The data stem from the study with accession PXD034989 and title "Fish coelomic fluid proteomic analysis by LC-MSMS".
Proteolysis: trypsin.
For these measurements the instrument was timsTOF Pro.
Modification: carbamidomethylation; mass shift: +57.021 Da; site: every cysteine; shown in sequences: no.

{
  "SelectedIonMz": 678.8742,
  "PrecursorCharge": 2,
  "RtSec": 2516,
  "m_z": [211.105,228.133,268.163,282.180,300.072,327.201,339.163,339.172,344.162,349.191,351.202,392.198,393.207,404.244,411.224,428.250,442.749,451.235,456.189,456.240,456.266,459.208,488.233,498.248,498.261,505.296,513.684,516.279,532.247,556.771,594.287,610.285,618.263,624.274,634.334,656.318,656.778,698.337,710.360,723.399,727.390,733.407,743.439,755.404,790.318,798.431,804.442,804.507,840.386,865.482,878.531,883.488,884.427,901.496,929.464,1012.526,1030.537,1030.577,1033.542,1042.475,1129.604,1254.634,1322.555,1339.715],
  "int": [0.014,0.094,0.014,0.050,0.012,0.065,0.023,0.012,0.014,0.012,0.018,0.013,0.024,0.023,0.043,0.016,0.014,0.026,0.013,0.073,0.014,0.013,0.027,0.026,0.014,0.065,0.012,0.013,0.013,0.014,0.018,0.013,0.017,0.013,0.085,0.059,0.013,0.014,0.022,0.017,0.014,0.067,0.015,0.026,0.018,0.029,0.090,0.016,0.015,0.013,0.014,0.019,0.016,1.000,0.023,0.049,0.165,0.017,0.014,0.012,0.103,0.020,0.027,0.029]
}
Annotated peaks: 404.244 is y4, 505.296 is y5, 634.334 is y6, 733.407 is y7, 804.442 is y8, 901.496 is y9, 1030.537 is y10, 1129.604 is y11, 228.133 is b2, 327.201 is b3, 456.240 is b4, 723.399 is b7, 883.488 is y9-H2O, 1012.526 is y10-H2O, 211.105 is b2-NH3, 428.250 is a4, 268.163 is PAV internal
Match: LNVEPAVETTGVK
Match confidence: high
Chemical formula: C59H101N15O21
Calculated monoisotopic mass: 1355.7296 Da
Mass error: +3.1 ppm
Cleavages seen: 8 of 12
Residues the ladder does not order: L1-N2, T10-K13